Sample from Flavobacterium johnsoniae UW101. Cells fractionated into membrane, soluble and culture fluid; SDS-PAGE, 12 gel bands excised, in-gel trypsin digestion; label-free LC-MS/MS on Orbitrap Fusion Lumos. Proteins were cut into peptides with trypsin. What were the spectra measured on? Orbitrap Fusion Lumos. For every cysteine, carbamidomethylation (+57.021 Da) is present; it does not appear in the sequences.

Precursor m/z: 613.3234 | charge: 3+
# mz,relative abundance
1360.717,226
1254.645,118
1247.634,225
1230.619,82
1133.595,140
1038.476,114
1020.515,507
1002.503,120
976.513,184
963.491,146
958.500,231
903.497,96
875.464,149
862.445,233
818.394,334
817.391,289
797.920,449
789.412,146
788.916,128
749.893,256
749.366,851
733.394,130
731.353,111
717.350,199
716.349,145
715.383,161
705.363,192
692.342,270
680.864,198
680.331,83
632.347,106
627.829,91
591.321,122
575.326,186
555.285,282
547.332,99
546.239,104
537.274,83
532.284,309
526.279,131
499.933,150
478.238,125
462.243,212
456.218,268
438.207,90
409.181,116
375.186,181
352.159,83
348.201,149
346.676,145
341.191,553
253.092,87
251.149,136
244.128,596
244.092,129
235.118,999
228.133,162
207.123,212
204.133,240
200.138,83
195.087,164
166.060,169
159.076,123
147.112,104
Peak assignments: 147.112 y1 +K; 204.133 y2 +G; 341.191 y3 +H; 456.218 y4 +D; 555.285 y5 +V; 692.342 y6 +H; 346.676 y6++; 749.366 y7 +G; 375.186 y7++; 862.445 y8 +I; 963.491 y9 +T; 1020.515 y10 +G; 1133.595 y11 +I; 1247.634 y12 +N; 1360.717 y13 +L; 680.864 y13++; 499.933 y14+++ +H; 797.920 y15++ +P; 532.284 y15+++; 244.128 b2 +SK[Formyl]; 478.238 b4 +PH; 591.321 b5 +L; 705.363 b6 +N; 875.464 b8 +IG; 976.513 b9 +T; 438.207 y4-H2O; 537.274 y5-H2O; 731.353 y7-H2O; 1002.503 y10-H2O; 1230.619 y12-NH3; 788.916 y15-H2O++; 789.412 y15-NH3++; 958.500 b9-H2O; 159.076 int. GT; 195.087 int. GH; 200.138 int. LN-CO; 207.123 int. PH-CO; 228.133 int. LN; 235.118 int. PH; 251.149 int. HL; 253.092 int. DH; 348.201 int. PHL; 352.159 int. HVD; 409.181 int. GHVD; 462.243 int. PHLN; 575.326 int. PHLNI; 632.347 int. PHLNIG
Proposed sequence: SK[Formyl]PHLNIGTIGHVDHGK
Confidence in the match: tentative
Competing matches: [Formyl]-SKPHLNIGTIGHVDHGK (tentative)
Observed mass: 1836.948 Da